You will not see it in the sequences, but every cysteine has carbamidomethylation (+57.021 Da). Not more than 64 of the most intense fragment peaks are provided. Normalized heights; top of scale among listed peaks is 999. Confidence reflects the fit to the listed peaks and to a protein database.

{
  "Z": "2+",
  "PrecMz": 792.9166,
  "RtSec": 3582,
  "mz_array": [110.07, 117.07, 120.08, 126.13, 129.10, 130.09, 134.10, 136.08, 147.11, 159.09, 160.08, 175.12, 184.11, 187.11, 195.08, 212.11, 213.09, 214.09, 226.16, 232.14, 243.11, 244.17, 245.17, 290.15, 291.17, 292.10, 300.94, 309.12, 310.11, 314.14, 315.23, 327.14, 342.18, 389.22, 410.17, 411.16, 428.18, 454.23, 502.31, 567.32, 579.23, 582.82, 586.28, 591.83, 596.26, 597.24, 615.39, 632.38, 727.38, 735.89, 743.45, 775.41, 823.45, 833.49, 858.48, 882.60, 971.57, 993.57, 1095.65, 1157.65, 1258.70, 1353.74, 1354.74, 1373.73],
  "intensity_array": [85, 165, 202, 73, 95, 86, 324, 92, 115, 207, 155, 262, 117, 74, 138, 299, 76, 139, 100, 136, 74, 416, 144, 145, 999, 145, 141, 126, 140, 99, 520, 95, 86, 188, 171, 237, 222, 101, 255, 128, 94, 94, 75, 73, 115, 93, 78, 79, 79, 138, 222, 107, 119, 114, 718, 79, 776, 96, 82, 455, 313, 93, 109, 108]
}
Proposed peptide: NPDTWIDQIIVDR
Assignment confidence: 0.99
Modified residues: none
Chemical formula: C70H109N19O23
Share of listed intensity explained: 50%
Backbone bonds with an ion: 12 of 12
Source protein: Cell shape-determining protein MreC (mreC, A0AAW9K013)
Location: 127-139
Labelled peaks:
- 971.57: y8
- 858.48: y7
- 1157.65: y9
- 1258.70: y10
- 212.11: b2
- 175.12: y1
- 502.31: y4
- 411.16: b4-NH3
- 428.18: b4
- 743.45: y6
- 159.09: imm. W
- 389.22: y3
- 410.17: b4-H2O
- 290.15: y2
- 310.11: b3-NH3
- 735.89: y12^2
- 195.08: b2-NH3
- 309.12: b3-H2O
- 184.11: a2
- 596.26: b5-H2O
- 1373.73: y11
- 314.14: int PDT
- 327.14: b3
- 597.24: b5-NH3
- 727.38: y12-NH3^2
- 615.39: y5
- 213.09: int PD

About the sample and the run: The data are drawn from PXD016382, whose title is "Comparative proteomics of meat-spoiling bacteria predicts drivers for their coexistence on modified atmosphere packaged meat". The sample: material: bacterial cells; medium: meat simulation medium; time: exponential growth phase. The proteins were cleaved with trypsin. Measured on Q Exactive HF-X (HCD).